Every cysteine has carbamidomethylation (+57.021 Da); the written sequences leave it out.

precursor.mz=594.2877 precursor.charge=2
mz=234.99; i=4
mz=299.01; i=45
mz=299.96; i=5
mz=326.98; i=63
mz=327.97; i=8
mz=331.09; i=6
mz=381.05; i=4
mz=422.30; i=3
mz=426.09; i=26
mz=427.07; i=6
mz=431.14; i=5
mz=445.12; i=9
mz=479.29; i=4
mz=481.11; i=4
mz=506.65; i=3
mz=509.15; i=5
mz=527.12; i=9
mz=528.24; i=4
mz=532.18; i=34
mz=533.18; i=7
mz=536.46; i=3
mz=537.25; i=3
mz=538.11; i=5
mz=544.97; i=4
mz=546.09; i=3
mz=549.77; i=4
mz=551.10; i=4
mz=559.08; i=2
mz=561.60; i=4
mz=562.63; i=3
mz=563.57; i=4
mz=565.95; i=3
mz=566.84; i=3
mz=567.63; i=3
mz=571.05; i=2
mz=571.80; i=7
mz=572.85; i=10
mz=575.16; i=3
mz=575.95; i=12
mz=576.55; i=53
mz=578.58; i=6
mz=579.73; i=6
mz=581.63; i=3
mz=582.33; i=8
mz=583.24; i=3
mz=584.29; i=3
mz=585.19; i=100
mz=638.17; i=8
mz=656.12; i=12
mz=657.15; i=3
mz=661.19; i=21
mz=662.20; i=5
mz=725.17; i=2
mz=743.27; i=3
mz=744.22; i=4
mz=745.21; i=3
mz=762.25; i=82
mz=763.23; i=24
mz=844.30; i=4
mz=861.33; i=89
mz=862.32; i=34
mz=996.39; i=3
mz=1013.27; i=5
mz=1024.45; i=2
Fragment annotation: 331.09 (y3); 445.12 (y4); 532.18 (y5); 661.19 (y6); 762.25 (y7); 861.33 (y8); 431.14 (y8^2+); 1024.45 (y9); 326.98 (b2); 426.09 (b3); 527.12 (b4); 656.12 (b5); 743.27 (b6); 1013.27 (b9); 744.22 (y7-H2O); 844.30 (y8-NH3); 509.15 (b4-H2O); 638.17 (b5-H2O); 725.17 (b6-H2O); 996.39 (b9-NH3); 299.01 (a2); 585.19 (p-H2O^2+); 533.18 (y5 isotope); 657.15 (b5 isotope); 662.20 (y6 isotope); 763.23 (y7 isotope); 862.32 (y8 isotope)
What it could be:
#1 YYVTESNGVR	very strong
Mods: none | Calculated monoisotopic mass: 1186.5619 Da | Explained intensity: 74% | Cleavages seen: 8 of 9 | Observed mass: 1186.561 Da | Order not shown by the fragments: G8-V9

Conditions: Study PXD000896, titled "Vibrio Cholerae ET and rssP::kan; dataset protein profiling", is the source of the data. Sample organism: Vibrio cholerae. Pooled culture supernatants (20 µg protein) run on 10% Bis-Tris gel, cut into ten segments, reduced, alkylated, trypsin-digested; nanoLC-MS/MS on NanoAcquity with LTQ Orbitrap Velos, data-dependent top-15 acquisition. Sample details: strain: N16961 (El Tor O1); material: culture supernatant; genotype: wild type; medium: LB broth; fraction: gel segment 10. Digestion of the proteins employed trypsin. MS instrument: LTQ Orbitrap Velos. Fragment m/z values are accurate only to about 0.5.